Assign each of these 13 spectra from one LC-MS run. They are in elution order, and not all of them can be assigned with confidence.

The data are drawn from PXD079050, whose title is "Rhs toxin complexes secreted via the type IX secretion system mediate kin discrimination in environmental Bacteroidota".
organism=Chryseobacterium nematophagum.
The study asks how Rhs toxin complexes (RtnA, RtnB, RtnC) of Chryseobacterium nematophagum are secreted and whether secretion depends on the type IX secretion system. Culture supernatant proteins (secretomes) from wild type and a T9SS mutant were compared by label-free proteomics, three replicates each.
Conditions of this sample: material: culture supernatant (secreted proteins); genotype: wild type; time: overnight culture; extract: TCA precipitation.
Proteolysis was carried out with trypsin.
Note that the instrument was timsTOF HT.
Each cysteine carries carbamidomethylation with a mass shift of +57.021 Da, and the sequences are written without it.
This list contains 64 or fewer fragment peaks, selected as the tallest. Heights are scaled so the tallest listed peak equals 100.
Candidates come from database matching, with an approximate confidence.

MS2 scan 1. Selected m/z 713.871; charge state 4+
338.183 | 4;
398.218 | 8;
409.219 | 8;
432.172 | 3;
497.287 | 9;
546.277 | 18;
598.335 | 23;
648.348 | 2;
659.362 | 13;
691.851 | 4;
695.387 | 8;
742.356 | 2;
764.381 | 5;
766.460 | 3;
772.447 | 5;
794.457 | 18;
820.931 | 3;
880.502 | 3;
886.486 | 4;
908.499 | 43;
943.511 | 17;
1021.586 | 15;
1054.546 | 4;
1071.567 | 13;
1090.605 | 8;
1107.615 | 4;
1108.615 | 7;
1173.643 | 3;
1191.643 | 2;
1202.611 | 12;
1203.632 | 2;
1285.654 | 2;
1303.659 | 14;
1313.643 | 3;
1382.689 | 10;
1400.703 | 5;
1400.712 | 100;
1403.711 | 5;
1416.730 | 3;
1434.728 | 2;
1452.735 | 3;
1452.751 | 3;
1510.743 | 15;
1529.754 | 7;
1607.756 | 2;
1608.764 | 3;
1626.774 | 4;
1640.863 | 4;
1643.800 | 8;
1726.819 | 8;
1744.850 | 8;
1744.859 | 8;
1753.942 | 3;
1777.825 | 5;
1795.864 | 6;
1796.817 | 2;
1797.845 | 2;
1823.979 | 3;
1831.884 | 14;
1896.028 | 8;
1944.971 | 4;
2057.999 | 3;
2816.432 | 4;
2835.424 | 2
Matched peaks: 338.18: y2 +YR; 409.22: y3 +A; 546.28: y4 +H; 659.36: y5 +I; 772.45: y6 +I; 886.49: y7 +N; 943.51: y8 +G; 1071.57: y9 +Q; 1202.61: y10 +M; 1303.66: y11 +T; 1400.71: y12 +P; 1529.75: y13 +Q[+0.9840]; 1643.80: y14 +N; 1744.85: y15 +T; 1831.88: y16 +S; 1944.97: y17 +L; 398.22: b3 +FIH; 497.29: b4 +V; 598.34: b5 +T; 695.39: b6 +P; 794.46: b7 +V; 908.50: b8 +N; 1021.59: b9 +L; 1108.62: b10 +S; 1452.75: b13 +TNQ[+0.9840]; 1054.55: y9-NH3; 1285.65: y11-H2O; 1382.69: y12-H2O; 691.85: y12-H2O(2+); 1626.77: y14-NH3; 1726.82: y15-H2O; 1090.61: b10-H2O; 1191.64: b11-H2O; 1434.73: b13-H2O; 766.46: a7; 880.50: a8; 432.17: internal STNQ[+0.9840]
Matches:
  FIHVTPVNLSTNQ[+0.9840]PTMQGNIIHAYR (confidence 0.90)
  FIHVTPVNLSTN[+0.9840]QPTMQGNIIHAYR (confidence 0.10)
These differ only in where the modification sits.
Share of listed intensity explained: 79%

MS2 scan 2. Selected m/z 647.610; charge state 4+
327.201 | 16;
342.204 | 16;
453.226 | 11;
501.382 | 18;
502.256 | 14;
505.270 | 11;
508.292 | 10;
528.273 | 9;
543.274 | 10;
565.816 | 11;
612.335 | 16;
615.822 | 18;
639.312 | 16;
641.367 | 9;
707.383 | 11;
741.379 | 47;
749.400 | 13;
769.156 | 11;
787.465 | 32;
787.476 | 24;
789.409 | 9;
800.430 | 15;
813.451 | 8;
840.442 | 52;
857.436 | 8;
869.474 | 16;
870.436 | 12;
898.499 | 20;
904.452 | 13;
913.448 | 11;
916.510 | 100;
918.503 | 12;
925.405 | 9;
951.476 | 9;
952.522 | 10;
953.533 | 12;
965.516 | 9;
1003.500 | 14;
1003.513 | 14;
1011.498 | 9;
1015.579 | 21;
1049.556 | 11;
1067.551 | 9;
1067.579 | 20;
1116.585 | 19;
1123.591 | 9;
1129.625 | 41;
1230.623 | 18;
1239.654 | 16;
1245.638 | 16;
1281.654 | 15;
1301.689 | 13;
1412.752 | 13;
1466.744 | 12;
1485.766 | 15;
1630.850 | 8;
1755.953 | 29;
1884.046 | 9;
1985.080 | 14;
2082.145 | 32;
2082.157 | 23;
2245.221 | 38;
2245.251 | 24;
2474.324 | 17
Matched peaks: 501.38: y4; 787.47: y7 +GND; 916.51: y8 +E; 1015.58: y9 +V; 508.29: y9(2+); 1129.63: y10 +N; 1755.95: y16; 1884.05: y17 +K; 1985.08: y18 +T; 2082.15: y19 +P; 2245.22: y20 +Y; 342.20: b3 +LDI; 505.27: b4 +Y; 1116.59: b10; 1245.64: b11 +Q[+0.9840]; 898.50: y8-H2O; 869.47: y16-H2O(2+); 813.45: b7-H2O; 327.20: internal PTK; 612.34: internal PTKVEG
Matches:
  LDIYPTKVEGQ[+0.9840]VINVEGNDKILK at M+1 (confidence 0.85)
Share of listed intensity explained: 43%

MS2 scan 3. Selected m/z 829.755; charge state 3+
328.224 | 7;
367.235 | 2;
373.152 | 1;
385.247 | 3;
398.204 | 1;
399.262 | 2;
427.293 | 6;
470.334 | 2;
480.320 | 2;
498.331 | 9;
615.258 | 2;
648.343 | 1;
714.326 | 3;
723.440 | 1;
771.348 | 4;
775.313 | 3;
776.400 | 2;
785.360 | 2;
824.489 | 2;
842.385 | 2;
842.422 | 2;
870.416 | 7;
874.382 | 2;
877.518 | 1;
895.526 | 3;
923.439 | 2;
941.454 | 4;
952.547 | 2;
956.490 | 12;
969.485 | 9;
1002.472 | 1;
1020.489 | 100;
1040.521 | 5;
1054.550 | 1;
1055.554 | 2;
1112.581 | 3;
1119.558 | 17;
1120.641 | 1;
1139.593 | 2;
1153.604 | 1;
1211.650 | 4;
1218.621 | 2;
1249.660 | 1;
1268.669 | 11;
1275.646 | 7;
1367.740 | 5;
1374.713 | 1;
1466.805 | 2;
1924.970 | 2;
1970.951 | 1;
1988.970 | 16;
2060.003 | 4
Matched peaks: 648.34: y5; 776.40: y6 +Q; 923.44: y7 +M[+15.9949]; 1020.49: y8 +P; 1119.56: y9 +V; 1218.62: y10 +V; 1275.65: y11 +G; 1374.71: y12 +V; 1988.97: y18; 2060.00: y19 +A; 328.22: b3 +TLI; 427.29: b4 +V; 498.33: b5 +A; 723.44: b7 +PQ; 824.49: b8 +T; 895.53: b9 +A; 952.55: b10 +G; 1112.58: b11 +C; 1211.65: b12 +V; 1268.67: b13 +G; 1367.74: b14 +V; 1466.81: b15 +V; 956.49: y8-CH4SO; 1055.55: y9-CH4SO; 1924.97: y18-CH4SO; 1970.95: y18-H2O; 480.32: b5-H2O; 877.52: b9-H2O; 470.33: a5; 373.15: internal PM[+15.9949]Q; 398.20: internal APQT; 615.26: internal PQTAGC; 775.31: internal PM[+15.9949]QCLQ[+0.9840]
Matches:
  TLIVAPQTAGCVGVVPM[+15.9949]QCLQ[+0.9840]VK at M+1 (confidence 0.90)
Share of listed intensity explained: 81%

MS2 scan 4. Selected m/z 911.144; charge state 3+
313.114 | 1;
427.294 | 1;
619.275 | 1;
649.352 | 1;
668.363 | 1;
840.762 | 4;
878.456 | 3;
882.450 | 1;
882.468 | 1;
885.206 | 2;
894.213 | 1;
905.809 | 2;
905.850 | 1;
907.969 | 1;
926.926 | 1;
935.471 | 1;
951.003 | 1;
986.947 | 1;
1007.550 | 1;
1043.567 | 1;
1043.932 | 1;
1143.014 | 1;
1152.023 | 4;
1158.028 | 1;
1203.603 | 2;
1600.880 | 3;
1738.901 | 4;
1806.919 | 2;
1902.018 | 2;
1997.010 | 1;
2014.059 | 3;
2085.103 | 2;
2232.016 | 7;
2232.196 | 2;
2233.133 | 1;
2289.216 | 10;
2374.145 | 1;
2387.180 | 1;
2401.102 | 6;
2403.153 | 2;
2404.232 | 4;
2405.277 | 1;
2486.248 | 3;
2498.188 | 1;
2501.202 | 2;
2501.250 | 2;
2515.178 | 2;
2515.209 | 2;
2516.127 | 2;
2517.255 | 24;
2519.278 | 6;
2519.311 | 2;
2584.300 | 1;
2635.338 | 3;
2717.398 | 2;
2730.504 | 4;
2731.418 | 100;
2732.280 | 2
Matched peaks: 1600.88: y14; 951.00: y16(2+) +YH; 2014.06: y17 +I; 1007.55: y17(2+); 2085.10: y18 +A; 2232.20: y19 +F; 2289.22: y20 +G; 2404.23: y21 +N[+0.9840]; 2519.28: y22 +D; 1997.01: b18; 2387.18: b21 +FEN; 2486.25: b22 +V; 2501.25: y22-H2O; 2731.42: parent
Matches:
  VIDN[+0.9840]GFAIYHGPINQ[+0.9840]NLKFENVVK (confidence 0.30)
  VIDN[+0.9840]GFAIYHGPINQNLKFEN[+0.9840]VVK (confidence 0.20)
  VIDN[+0.9840]GFAIYHGPINQN[+0.9840]LKFENVVK (confidence 0.20)
  VIDN[+0.9840]GFAIYHGPIN[+0.9840]QNLKFENVVK (confidence 0.15)
These differ only in where the modification sits.

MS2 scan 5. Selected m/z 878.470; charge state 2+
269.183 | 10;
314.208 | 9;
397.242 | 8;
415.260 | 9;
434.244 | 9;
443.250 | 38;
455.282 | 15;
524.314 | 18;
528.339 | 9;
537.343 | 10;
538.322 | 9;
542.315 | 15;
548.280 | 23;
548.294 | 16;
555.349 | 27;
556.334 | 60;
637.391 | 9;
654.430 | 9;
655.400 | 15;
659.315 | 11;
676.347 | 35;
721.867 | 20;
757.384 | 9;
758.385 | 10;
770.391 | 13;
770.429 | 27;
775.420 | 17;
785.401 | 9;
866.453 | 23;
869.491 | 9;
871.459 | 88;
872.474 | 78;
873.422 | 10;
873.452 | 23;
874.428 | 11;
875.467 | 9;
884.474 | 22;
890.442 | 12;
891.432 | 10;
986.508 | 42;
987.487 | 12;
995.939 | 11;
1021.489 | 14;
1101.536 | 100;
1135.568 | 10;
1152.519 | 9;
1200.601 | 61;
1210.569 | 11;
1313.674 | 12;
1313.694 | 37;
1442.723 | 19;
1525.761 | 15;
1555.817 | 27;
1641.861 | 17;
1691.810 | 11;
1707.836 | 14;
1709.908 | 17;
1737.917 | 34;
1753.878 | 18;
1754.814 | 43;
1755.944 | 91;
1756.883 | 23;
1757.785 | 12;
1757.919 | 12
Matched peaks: 434.24: y4; 548.28: y5 +N; 676.35: y6 +Q; 775.42: y7 +V; 872.47: y8 +P; 986.51: y9 +N; 1101.54: y10 +D; 1200.60: y11 +V; 1313.69: y12 +I; 1442.72: y13 +Q[+0.9840]; 721.87: y13(2+); 1555.82: y14 +L; 314.21: b3 +LSL; 443.25: b4 +Q[+0.9840]; 556.33: b5 +I; 655.40: b6 +V; 770.43: b7 +D; 884.47: b8 +N; 659.32: y6-NH3; 758.39: y7-NH3; 538.32: b5-H2O; 637.39: b6-H2O; 866.45: b8-H2O; 528.34: a5
Matches:
  LSLQ[+0.9840]IVDNPVQNGMVK (confidence 0.99)
Share of listed intensity explained: 49%

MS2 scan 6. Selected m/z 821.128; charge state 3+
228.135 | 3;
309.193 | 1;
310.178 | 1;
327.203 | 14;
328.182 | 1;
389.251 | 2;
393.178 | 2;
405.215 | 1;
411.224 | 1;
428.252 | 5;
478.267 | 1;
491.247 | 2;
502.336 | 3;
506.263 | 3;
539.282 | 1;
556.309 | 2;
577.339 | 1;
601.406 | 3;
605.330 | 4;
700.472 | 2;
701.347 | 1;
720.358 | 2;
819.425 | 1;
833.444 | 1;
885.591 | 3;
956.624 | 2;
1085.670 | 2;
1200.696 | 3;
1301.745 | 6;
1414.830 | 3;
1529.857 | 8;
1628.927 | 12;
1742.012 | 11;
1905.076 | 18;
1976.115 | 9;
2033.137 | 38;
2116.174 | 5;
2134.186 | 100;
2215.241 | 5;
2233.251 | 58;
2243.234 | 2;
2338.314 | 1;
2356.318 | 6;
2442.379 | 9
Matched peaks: 389.25: y3 +NKK; 502.34: y4 +L; 601.41: y5 +V; 700.47: y6 +V; 885.59: y8 +GK; 956.62: y9 +A; 1085.67: y10 +E; 1200.70: y11 +D; 1301.75: y12 +T; 1414.83: y13 +I; 1529.86: y14 +N[+0.9840]; 1628.93: y15 +V; 1742.01: y16 +L; 1905.08: y17 +Y; 1976.12: y18 +A; 2033.14: y19 +G; 2134.19: y20 +T; 2233.25: y21 +V; 228.14: b2 +NL; 327.20: b3 +V; 428.25: b4 +T; 556.31: b6 +GA; 2116.17: y20-H2O; 2215.24: y21-H2O; 309.19: b3-H2O; 310.18: b3-NH3; 411.22: b4-NH3; 539.28: b6-NH3; 393.18: internal TGAY; 405.22: internal GAYL
Matches:
  NLVTGAYLVN[+0.9840]ITDEAGKVVLNKK at M+1 (confidence 0.85)
Share of listed intensity explained: 90%

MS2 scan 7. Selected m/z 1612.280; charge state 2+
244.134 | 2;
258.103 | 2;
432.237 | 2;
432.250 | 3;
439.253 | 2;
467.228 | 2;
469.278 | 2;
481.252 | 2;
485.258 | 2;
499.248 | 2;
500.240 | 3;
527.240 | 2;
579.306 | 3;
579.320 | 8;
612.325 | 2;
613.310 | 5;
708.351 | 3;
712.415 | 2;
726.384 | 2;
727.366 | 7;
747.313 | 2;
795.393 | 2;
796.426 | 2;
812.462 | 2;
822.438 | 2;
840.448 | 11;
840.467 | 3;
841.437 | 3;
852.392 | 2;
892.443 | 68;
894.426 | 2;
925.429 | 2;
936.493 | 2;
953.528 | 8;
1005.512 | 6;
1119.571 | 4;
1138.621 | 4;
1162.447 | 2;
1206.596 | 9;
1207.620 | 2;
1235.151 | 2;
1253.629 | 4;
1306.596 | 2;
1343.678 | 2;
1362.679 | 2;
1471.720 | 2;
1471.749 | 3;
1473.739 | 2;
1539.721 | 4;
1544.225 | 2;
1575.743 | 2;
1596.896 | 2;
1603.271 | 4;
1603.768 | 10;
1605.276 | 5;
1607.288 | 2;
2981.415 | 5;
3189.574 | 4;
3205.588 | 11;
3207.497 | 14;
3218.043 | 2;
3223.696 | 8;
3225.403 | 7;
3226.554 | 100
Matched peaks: 432.25: y4; 579.32: y5 +F; 708.35: y6 +E; 795.39: y7 +S; 892.44: y8 +P; 1005.51: y9 +I; 1119.57: y10 +N; 1206.60: y11 +S; 500.24: b4; 613.31: b5 +I; 727.37: b6 +N; 840.45: b7 +I; 953.53: b8 +L; 1138.62: b10 +NA; 1253.63: b11 +D; 1471.75: b13 +FA; 1575.74: y15-H2O; 822.44: b7-H2O; 936.49: b8-NH3; 1603.27: parent-NH3(2+); 1603.77: parent-NH3(2+)+i
Matches:
  IEQQ[+0.9840]INILNADFAGTNSDASNIPSEFDAVK at M+1 (confidence 0.55)
  IEQ[+0.9840]QINILNADFAGTN[+0.9840]SDASNIPSEFDAVK (confidence 0.15)
  IEQQ[+0.9840]INILNADFAGTN[+0.9840]SDASNIPSEFDAVK (confidence 0.15)

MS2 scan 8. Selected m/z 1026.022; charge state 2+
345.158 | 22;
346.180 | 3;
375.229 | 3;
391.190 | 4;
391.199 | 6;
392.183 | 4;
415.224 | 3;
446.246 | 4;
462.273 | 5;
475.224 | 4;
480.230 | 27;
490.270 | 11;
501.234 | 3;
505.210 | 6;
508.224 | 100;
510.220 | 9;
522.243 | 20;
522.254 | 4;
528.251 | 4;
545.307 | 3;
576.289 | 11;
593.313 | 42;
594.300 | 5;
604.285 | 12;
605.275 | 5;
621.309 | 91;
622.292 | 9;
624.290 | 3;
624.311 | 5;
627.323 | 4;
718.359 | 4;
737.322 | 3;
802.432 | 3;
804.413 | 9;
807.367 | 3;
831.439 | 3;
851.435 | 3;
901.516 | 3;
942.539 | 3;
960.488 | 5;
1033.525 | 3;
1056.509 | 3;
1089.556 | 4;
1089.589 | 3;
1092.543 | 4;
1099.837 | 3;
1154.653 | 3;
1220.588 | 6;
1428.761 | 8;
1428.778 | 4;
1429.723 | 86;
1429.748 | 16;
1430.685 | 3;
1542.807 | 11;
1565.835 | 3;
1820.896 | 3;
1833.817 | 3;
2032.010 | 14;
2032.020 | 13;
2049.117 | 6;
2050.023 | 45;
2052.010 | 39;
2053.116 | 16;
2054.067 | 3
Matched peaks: 375.23: y3 +LN[+0.9840]K; 1033.53: y9; 1429.72: y13; 1542.81: y14 +I; 345.16: b3 +MVN; 508.22: b4 +Y; 621.31: b5 +I; 718.36: b6 +P; 831.44: b7 +I; 960.49: b8 +E; 604.29: b5-NH3; 480.23: a4; 593.31: a5; 2050.02: parent; 391.20: internal NYI
Matches:
  MVNYIPIEGMVSQNVLN[+0.9840]K at M+1 (confidence 0.55)
  MVNYIPIEGMVSQ[+0.9840]NVLN[+0.9840]K (confidence 0.05)
The extra dalton could be deamidation or an isotope peak.

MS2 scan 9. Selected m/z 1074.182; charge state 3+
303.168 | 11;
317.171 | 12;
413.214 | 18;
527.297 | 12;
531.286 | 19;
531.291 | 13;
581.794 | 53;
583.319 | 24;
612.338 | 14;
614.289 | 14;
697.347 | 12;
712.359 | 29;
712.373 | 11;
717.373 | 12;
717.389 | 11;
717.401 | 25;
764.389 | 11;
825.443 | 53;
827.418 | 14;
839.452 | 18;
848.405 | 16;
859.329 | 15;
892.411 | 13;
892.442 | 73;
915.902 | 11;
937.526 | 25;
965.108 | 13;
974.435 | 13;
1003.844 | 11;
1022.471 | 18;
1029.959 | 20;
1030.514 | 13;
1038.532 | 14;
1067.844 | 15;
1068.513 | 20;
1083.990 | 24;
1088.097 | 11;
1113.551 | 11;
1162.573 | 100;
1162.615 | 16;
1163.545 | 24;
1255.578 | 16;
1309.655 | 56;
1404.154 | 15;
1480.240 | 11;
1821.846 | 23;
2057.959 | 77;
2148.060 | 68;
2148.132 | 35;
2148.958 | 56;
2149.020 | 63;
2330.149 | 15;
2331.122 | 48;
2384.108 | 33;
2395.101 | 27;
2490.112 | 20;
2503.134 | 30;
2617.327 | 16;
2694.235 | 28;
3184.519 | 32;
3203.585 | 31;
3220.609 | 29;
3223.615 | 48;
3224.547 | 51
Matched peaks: 531.29: y4; 717.39: y6 +SV; 1162.57: y10; 581.79: y10(2+); 1309.66: y11 +F; 892.41: y16(2+); 1083.99: y19(2+) +GYY; 2395.10: y21 +IN[+0.9840]; 2694.24: y24 +GEI; 1404.15: y25(2+) +L; 413.21: b4; 583.32: b6 +LG; 712.36: b7 +E; 825.44: b8 +I; 2057.96: b19; 2503.13: b23; 612.34: y5-H2O; 2148.96: y19-H2O; 1067.84: parent-H2O(3+)
Matches:
  VQNALGEIIN[+0.9840]GYYDSGTNFPANYSVDIQR at M+1 (confidence 0.75)
  VQNALGEIINGYYDSGTN[+0.9840]FPANYSVDIQR at M+1 (confidence 0.10)
  VQNALGEIIN[+0.9840]GYYDSGTN[+0.9840]FPANYSVDIQR (confidence 0.05)
The extra dalton could be deamidation or an isotope peak.

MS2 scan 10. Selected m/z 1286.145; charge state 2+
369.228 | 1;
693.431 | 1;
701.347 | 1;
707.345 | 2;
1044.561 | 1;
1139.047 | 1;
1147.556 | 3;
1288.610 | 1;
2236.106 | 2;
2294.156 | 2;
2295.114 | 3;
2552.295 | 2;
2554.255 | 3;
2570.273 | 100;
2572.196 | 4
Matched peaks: 707.35: y6; 2294.16: y22; 1147.56: y22(2+); 2236.11: b21; 1139.05: y22-NH3(2+); 2570.27: parent
Matches:
  YLGPNGVLQTLATGSYDIWAN[+0.9840]TSK at M+1 (confidence 0.25)
  YLGPN[+0.9840]GVLQTLATGSYDIWANTSK at M+1 (confidence 0.15)
  YLGPN[+0.9840]GVLQTLATGSYDIWAN[+0.9840]TSK (confidence 0.10)
The extra dalton could be deamidation or an isotope peak.

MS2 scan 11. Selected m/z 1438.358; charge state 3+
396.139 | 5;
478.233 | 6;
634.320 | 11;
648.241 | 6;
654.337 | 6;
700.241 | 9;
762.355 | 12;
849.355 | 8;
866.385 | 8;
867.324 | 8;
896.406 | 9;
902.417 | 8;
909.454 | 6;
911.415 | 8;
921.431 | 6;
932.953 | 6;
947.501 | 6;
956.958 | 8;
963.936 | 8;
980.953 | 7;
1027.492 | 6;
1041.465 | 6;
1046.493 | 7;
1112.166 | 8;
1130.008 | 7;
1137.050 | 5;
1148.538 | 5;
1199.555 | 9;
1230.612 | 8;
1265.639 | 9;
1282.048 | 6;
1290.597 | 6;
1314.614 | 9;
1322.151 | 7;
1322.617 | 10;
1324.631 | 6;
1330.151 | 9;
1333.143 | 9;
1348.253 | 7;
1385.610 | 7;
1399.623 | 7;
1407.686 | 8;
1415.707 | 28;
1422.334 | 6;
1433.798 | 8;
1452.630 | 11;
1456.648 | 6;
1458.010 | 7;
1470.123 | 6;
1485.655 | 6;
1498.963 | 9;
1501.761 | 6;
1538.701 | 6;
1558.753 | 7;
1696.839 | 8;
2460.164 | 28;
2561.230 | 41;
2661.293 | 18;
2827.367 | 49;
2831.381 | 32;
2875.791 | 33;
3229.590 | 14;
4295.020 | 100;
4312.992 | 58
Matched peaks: 634.32: y6; 909.45: y8 +FQ; 1501.76: y13; 932.95: y16(2+) +FTN[+0.9840]; 1046.49: y18(2+) +LN; 2460.16: y22; 1230.61: y22(2+); 2561.23: y23 +T; 866.39: b8; 1199.56: b11 +GYL; 1485.66: b14 +NAT; 980.95: y17-H2O(2+); 1322.15: y24-NH3(2+); 648.24: b6-H2O; 849.36: b8-NH3
Matches:
  MDFSNASLGYLNATPAVTGPVDLNFTN[+0.9840]TNYTIFQGTNNTK (confidence 0.30)
  MDFSNASLGYLNATPAVTGPVDLN[+0.9840]FTNTNYTIFQGTNNTK (confidence 0.15)
  MDFSNASLGYLNATPAVTGPVDLNFTNTN[+0.9840]YTIFQGTNNTK (confidence 0.05)
These differ only in where the modification sits.

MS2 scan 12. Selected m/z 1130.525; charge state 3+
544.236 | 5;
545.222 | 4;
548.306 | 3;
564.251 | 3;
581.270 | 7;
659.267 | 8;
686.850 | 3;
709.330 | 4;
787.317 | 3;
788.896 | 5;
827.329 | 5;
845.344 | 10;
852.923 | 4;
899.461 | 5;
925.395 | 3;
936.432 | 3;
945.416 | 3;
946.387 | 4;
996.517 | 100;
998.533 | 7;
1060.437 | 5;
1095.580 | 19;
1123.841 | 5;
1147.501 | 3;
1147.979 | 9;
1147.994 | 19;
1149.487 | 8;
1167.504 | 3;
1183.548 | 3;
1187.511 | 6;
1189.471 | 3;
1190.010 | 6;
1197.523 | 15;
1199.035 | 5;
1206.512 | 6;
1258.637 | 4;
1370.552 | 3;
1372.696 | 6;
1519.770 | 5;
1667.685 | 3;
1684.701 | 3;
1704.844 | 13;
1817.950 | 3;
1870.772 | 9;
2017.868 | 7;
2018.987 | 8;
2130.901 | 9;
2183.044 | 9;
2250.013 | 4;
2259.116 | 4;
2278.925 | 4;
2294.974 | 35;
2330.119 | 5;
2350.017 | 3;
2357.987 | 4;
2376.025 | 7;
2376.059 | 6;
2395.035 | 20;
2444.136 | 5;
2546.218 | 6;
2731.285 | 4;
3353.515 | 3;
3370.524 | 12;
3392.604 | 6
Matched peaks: 899.46: y7; 996.52: y8 +P; 1095.58: y9 +V; 548.31: y9(2+); 1258.64: y10 +Y; 1372.70: y11 +N; 686.85: y11(2+); 1519.77: y12 +F; 788.90: y13(2+) +G; 1704.84: y14 +Q; 852.92: y14(2+); 1817.95: y15 +I; 2183.04: y18 +YSN[+0.9840]; 2330.12: y19 +F; 2444.14: y20 +N; 2731.29: y22 +WT; 544.24: b5; 659.27: b6 +N[+0.9840]; 845.34: b7 +W; 946.39: b8 +T; 1060.44: b9 +N; 1370.55: b11 +FY; 1870.77: b16; 2017.87: b17 +F; 2294.97: b19 +NY; 827.33: b7-H2O; 1189.47: b10-H2O; 1667.69: b14-H2O; 2376.03: b20-H2O
Matches:
  ETQNAN[+0.9840]WTNFYSN[+0.9840]IQGFNYVPGYEYVLR (confidence 0.40)
  ETQ[+0.9840]NANWTNFYSN[+0.9840]IQGFNYVPGYEYVLR (confidence 0.30)
  ETQN[+0.9840]ANWTNFYSN[+0.9840]IQGFNYVPGYEYVLR (confidence 0.25)
These differ only in where the modification sits.

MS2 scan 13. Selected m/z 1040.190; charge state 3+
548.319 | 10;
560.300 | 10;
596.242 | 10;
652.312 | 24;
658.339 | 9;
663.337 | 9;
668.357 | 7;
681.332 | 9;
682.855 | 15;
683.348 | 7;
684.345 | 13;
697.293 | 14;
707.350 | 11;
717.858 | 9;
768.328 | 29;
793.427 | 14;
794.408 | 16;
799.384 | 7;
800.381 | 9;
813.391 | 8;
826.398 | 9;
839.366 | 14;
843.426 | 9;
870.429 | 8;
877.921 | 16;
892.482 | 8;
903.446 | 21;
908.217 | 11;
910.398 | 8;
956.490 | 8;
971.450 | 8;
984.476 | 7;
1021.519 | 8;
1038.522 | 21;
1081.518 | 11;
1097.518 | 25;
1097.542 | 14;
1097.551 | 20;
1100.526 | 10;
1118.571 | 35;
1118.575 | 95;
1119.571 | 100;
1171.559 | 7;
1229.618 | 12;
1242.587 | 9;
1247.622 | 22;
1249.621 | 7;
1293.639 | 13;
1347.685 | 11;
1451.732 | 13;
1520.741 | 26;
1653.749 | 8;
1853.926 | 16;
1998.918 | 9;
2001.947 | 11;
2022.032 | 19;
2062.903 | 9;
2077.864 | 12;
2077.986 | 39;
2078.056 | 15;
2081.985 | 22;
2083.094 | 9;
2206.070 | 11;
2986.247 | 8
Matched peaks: 681.33: y7; 794.41: y8 +L; 1119.57: y11 +PEV; 1247.62: y12 +Q; 877.92: y17(2+); 2022.03: y20 +PVA; 652.31: b7; 799.38: b8 +F; 870.43: b9 +A; 984.48: b10 +N; 1097.54: b11 +I; 1293.64: b13 +PV; 1451.73: b15 +AS; 1229.62: y12-H2O; 1347.69: b14-NH3; 1520.74: b16-H2O; 1853.93: b19-H2O
Matches:
  AGFYGGVFANIPVASSFSVQPEVLYN[+0.9840]GAGAK (confidence 0.45)
  AGFYGGVFANIPVASSFSVQ[+0.9840]PEVLYNGAGAK (confidence 0.40)
These differ only in where the modification sits.